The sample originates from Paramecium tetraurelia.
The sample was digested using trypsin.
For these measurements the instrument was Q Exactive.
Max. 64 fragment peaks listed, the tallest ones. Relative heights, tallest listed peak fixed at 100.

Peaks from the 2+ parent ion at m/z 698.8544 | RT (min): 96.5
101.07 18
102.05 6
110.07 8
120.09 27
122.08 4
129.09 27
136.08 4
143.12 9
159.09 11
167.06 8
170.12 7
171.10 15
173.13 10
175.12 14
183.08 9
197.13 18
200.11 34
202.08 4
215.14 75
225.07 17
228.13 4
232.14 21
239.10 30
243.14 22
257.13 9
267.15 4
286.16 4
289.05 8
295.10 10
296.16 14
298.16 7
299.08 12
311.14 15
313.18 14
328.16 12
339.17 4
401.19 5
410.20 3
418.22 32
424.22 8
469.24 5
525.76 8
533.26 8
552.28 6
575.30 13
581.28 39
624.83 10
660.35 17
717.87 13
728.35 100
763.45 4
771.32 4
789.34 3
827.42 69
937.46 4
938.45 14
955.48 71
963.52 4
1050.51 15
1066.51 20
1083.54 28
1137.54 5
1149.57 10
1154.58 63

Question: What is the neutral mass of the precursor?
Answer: Subtract 1.00728 from the m/z and multiply the result by 2: 1395.694 Da.

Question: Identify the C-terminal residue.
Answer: R, arginine.

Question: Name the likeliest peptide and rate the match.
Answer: EIAQQVFYWGR, probability 99%

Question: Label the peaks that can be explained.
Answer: y2 +GR (232.14), y3 +W (418.22), y4 +Y (581.28), y5 +F (728.35), y6 +V (827.42), y7 +Q (955.48), y8 +Q (1083.54), y9 +A (1154.58), b2 +EI (243.14), y3-NH3 (401.19), y7-NH3 (938.45), y8-NH3 (1066.51), y9-NH3 (1137.54), b3-H2O (296.16), b4-H2O (424.22), b5-H2O (552.28), a2 (215.14), internal QV (228.13), internal QQ (257.13), internal FY (311.14), internal AQQ (328.16), imm(Q) (101.07), imm(Y) (136.08), imm(W) (159.09)